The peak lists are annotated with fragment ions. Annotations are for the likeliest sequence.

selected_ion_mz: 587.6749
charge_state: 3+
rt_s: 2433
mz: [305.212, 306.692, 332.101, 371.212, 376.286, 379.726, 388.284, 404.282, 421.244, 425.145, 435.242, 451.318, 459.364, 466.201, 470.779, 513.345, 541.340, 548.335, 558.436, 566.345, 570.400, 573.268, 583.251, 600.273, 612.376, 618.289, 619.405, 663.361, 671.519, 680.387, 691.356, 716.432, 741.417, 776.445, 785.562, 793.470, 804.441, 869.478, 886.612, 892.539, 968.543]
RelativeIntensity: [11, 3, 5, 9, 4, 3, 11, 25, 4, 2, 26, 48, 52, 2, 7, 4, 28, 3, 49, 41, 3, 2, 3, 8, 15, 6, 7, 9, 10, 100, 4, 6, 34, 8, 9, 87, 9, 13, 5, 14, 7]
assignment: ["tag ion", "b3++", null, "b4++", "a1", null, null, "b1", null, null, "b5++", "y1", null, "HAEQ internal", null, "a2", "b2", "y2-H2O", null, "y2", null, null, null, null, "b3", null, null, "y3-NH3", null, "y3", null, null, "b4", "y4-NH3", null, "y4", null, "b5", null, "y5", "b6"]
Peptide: (tmtpro)-VHAEQVLNDK(tmtpro) (confident, 99%)
Modifications: a TMTpro tag on the N-terminus and a TMTpro tag on K10; Theoretical neutral mass: 1760.0078 Da; Precursor error: -2.8 ppm; Explained intensity: 71%; Bond coverage: 9 of 9; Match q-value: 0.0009; Precursor neutral mass: 1760.003 Da; Residues whose order the peaks leave open: none

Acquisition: Sample species: Homo sapiens. Sample details: run type: fraction series; extract: whole proteome (no phospho-enrichment); tmt channels: vehicle (DMSO) or ALK inhibitor (AL1), monoculture or coculture with fibroblasts, 4 replicates each; fraction: 12. Proteolysis was carried out with trypsin. Data were collected on Q Exactive.